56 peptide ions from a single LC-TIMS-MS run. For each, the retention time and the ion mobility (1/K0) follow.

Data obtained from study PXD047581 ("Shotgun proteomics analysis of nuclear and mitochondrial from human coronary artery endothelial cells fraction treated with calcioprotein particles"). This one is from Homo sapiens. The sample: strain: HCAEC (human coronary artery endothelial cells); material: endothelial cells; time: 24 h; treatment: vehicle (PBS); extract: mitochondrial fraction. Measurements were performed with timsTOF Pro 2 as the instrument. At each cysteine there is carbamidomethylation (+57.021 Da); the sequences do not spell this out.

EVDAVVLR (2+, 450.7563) RT 21.9 min; 1/K0 = 0.818
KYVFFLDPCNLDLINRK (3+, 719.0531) RT 44.2 min; 1/K0 = 0.938
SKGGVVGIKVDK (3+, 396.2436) RT 9.0 min; 1/K0 = 0.753
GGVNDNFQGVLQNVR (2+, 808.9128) RT 32.2 min; 1/K0 = 1.022
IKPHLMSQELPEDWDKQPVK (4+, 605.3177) RT 24.9 min; 1/K0 = 0.873
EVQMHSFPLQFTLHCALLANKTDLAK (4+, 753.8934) RT 42.4 min; 1/K0 = 0.976
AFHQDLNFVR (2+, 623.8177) RT 20.4 min; 1/K0 = 0.925
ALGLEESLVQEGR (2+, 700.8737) RT 15.7 min; 1/K0 = 0.993
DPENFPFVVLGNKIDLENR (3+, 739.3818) RT 47.5 min; 1/K0 = 0.893
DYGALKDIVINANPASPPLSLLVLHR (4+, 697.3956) RT 50.6 min; 1/K0 = 0.992
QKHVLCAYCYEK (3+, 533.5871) RT 9.9 min; 1/K0 = 0.828
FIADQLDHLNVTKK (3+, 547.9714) RT 25.5 min; 1/K0 = 0.804
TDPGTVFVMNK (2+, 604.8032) RT 24.5 min; 1/K0 = 0.886
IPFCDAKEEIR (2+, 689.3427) RT 18.4 min; 1/K0 = 1.003
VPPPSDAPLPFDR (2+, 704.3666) RT 30.1 min; 1/K0 = 0.973
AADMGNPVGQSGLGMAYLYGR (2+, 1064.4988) RT 40.4 min; 1/K0 = 1.182
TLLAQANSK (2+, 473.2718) RT 10.6 min; 1/K0 = 0.808
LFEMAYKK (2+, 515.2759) RT 16.5 min; 1/K0 = 0.856
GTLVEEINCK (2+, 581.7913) RT 18.6 min; 1/K0 = 0.888
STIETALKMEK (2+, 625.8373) RT 17.6 min; 1/K0 = 0.936
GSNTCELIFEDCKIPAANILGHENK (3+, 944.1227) RT 38.4 min; 1/K0 = 1.104
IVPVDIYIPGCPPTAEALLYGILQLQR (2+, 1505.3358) RT 54.4 min; 1/K0 = 1.479
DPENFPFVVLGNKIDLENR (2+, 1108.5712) RT 47.4 min; 1/K0 = 1.215
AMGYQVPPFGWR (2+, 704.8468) RT 39.4 min; 1/K0 = 0.968
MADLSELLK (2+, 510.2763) RT 37.2 min; 1/K0 = 0.822
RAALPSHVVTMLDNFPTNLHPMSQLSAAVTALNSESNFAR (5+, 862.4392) RT 50.4 min; 1/K0 = 0.947
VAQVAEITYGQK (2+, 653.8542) RT 18.2 min; 1/K0 = 0.964
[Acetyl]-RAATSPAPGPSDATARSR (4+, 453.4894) RT 9.4 min; 1/K0 = 0.787
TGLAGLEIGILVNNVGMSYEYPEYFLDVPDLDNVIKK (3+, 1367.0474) RT 53.8 min; 1/K0 = 1.226
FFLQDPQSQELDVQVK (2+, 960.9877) RT 39.3 min; 1/K0 = 1.137
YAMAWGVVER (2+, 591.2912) RT 29.9 min; 1/K0 = 0.867
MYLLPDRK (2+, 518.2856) RT 17.9 min; 1/K0 = 0.865
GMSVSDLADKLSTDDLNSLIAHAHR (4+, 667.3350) RT 43.4 min; 1/K0 = 0.878
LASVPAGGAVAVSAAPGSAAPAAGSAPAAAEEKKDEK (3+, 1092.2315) RT 23.5 min; 1/K0 = 1.077
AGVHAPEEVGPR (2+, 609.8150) RT 10.5 min; 1/K0 = 0.893
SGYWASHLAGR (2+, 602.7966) RT 15.4 min; 1/K0 = 0.925
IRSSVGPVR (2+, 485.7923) RT 9.3 min; 1/K0 = 0.836
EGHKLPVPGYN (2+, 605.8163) RT 16.5 min; 1/K0 = 0.897
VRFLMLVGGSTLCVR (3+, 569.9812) RT 47.1 min; 1/K0 = 0.833
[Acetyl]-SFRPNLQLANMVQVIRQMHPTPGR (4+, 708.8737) RT 22.9 min; 1/K0 = 0.971
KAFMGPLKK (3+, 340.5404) RT 8.7 min; 1/K0 = 0.685
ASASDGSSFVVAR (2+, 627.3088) RT 15.9 min; 1/K0 = 0.903
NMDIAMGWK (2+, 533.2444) RT 29.7 min; 1/K0 = 0.811
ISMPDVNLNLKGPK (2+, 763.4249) RT 32.3 min; 1/K0 = 1.043
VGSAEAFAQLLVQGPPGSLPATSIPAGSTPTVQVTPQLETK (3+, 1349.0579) RT 51.1 min; 1/K0 = 1.197
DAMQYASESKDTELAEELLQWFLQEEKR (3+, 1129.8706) RT 52.7 min; 1/K0 = 1.281
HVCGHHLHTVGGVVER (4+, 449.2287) RT 8.0 min; 1/K0 = 0.821
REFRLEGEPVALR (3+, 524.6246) RT 24.9 min; 1/K0 = 0.791
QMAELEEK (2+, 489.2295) RT 13.8 min; 1/K0 = 0.821
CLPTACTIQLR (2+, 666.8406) RT 26.5 min; 1/K0 = 0.931
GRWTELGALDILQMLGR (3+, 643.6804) RT 51.6 min; 1/K0 = 0.926
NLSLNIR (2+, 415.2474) RT 14.9 min; 1/K0 = 0.760
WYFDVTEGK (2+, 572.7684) RT 32.4 min; 1/K0 = 0.866
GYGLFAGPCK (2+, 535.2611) RT 23.6 min; 1/K0 = 0.855
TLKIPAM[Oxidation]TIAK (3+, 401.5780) RT 17.8 min; 1/K0 = 0.778
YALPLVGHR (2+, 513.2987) RT 22.1 min; 1/K0 = 0.863